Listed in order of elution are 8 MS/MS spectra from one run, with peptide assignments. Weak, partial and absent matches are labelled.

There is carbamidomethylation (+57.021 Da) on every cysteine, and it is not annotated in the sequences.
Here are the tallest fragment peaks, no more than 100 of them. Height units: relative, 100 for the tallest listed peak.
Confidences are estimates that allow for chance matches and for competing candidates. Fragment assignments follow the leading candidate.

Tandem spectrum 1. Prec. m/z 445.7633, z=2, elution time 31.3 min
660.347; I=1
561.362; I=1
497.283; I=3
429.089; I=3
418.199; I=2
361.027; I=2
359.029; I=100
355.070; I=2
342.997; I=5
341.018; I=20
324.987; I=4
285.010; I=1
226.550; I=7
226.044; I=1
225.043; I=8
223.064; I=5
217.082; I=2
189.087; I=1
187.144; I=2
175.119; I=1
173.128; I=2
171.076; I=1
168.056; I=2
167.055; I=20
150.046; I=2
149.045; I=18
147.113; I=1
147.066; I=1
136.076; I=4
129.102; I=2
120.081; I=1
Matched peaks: 147.11 y1, 561.36 y5, 217.08 b2, 129.10 y1-H2O, 189.09 a2
Likeliest peptide: TDLVITTK
Reliability: 90%
Error: -0.0 ppm | Cleavages seen: 3 of 7 | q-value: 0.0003 | Precursor neutral mass: 889.512 Da

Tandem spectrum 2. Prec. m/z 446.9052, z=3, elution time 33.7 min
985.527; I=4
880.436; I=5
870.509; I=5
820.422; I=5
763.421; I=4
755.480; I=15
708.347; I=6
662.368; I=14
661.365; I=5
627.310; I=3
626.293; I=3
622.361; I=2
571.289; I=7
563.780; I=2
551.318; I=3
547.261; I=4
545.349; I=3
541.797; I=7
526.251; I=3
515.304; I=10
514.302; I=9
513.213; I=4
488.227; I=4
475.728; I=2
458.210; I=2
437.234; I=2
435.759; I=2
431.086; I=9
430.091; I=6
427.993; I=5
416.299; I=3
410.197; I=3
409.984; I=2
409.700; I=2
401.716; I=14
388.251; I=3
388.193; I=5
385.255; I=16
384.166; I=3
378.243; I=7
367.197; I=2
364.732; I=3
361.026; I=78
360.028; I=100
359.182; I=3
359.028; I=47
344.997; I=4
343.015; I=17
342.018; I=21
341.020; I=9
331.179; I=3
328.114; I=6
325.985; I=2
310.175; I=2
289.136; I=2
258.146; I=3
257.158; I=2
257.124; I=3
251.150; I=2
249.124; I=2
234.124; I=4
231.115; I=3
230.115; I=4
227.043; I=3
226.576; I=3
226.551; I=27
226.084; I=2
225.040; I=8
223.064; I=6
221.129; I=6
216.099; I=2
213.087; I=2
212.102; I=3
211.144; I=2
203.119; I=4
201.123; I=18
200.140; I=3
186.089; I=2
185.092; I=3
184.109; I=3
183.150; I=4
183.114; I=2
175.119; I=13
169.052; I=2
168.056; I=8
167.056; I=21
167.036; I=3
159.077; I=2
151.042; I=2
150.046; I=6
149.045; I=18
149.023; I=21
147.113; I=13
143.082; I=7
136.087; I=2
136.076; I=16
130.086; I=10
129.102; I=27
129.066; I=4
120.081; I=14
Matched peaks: 175.12 y1, 416.30 y3, 545.35 y4, 755.48 y6, 378.24 y6++, 870.51 y7, 435.76 y7++, 985.53 y8, 541.80 y9++, 143.08 b2, 257.12 b3, 526.25 b10++, 200.14 y3-NH3++
Likeliest peptide: AANPDDPLEKIR
Reliability: 90%
Error: -0.1 ppm | Cleavages seen: 9 of 11 | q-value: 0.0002 | Precursor neutral mass: 1337.694 Da
Another precursor seems to contribute: AGTFEPLR (2+), giving 129.07 b2, 230.12 b3, 385.26 y3, 514.30 y4, 661.37 y5

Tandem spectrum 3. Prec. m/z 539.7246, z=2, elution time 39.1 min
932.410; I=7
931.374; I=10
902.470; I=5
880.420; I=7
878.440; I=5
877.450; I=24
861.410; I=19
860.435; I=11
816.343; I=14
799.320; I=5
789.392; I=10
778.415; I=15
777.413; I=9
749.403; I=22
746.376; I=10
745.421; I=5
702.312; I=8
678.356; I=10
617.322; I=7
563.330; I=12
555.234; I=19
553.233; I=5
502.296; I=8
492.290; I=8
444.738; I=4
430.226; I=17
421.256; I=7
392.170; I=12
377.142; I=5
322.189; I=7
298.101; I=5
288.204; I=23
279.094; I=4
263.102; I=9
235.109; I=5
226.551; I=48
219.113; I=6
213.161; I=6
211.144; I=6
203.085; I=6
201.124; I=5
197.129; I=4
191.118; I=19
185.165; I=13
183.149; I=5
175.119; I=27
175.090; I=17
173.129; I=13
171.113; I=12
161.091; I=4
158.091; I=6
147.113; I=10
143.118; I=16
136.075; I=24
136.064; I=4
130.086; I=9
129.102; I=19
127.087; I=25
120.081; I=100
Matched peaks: 175.12 y1, 392.17 y3, 555.23 y4, 816.34 y6, 931.37 y7, 263.10 b2, 377.14 b3, 158.09 y1-NH3, 799.32 y6-NH3, 235.11 a2, 120.08 Imm-F, 136.08 Imm-Y
Likeliest peptide: FDNFYGCR
Reliability: 99%
Error: +0.8 ppm | Cleavages seen: 6 of 7 | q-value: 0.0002 | Precursor neutral mass: 1077.435 Da
Another precursor seems to contribute: AMQADAAVFR (2+), giving 203.09 b2, 322.19 y2, 421.26 y3, 492.29 y4, 563.33 y5, 678.36 y6, 877.45 y8

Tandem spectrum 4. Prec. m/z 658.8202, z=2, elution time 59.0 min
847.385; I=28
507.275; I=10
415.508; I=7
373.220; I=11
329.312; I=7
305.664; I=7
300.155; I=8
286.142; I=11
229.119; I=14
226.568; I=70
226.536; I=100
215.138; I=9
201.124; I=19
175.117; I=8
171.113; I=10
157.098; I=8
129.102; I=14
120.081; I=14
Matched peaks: 175.12 y1, 373.22 y3, 847.39 y7, 171.11 b2, 286.14 b3
Likeliest peptide: VADLAPMMDPTR
Reliability: 90%
Error: -0.5 ppm | Cleavages seen: 5 of 11 | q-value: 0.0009 | Precursor neutral mass: 1315.626 Da

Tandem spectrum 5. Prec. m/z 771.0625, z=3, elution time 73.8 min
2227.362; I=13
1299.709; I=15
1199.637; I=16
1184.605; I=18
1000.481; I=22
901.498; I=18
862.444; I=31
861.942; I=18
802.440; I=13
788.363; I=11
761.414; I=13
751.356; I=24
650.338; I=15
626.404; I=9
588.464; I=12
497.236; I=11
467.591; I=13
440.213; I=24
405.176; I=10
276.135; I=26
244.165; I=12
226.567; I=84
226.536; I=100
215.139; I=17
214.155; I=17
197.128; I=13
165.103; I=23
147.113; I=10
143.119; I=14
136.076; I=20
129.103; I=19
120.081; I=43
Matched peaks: 147.11 y1, 244.17 y2, 1000.48 y9, 1184.61 y11, 861.94 y17++, 276.14 b2, 405.18 b3, 129.10 y1-H2O, 440.21 internal PGGLD, 120.08 Imm-F, 862.44 y17++ isotope
Likeliest peptide: FQEIAPGGLDVAIDAGTFHQPK
Reliability: 90%
Error: +0.5 ppm | Cleavages seen: 7 of 21 | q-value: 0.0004 | Precursor neutral mass: 2310.166 Da

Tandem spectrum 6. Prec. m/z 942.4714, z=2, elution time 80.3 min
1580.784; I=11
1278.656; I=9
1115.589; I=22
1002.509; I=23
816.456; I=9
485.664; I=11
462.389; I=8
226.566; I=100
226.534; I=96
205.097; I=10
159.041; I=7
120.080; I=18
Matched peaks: 816.46 y7, 1002.51 y9, 1115.59 y10, 1278.66 y11, 1580.78 y14, 205.10 b2, 120.08 Imm-F
Likeliest peptide: FGVTSNYLADADELQIK
Reliability: 90%
Error: -1.6 ppm | Cleavages seen: 6 of 16 | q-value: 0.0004 | Precursor neutral mass: 1882.928 Da

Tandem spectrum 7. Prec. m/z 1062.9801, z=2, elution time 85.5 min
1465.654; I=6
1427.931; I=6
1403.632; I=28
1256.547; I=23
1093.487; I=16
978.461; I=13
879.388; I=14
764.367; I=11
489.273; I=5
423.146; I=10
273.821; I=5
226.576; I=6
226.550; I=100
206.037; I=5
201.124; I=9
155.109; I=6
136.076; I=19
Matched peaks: 764.37 y6, 879.39 y7, 978.46 y8, 1093.49 y9, 1256.55 y10, 1403.63 y11, 201.12 b2, 136.08 Imm-Y
Likeliest peptide: SLYGSDVFYDVDSQTWSR
Reliability: 90%
Error: +1.0 ppm | Cleavages seen: 7 of 17 | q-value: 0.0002 | Precursor neutral mass: 2123.946 Da

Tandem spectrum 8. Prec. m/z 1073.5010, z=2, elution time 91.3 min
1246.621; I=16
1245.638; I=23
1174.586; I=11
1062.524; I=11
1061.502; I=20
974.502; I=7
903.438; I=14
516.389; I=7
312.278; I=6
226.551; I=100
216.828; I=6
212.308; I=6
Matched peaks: 903.44 y8, 1061.50 y10, 1174.59 y11, 1245.64 y12
Likeliest peptide: M[+15.9949]SSFGDFIALSAPCDLATAR
Reliability: 60%
Precursor neutral mass: 2144.987 Da

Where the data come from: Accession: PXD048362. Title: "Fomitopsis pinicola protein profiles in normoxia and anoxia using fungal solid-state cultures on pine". The sample under study is from Fomitopsis pinicola. Proteolysis was carried out with trypsin. Acquisition instrument: Orbitrap Exploris 480.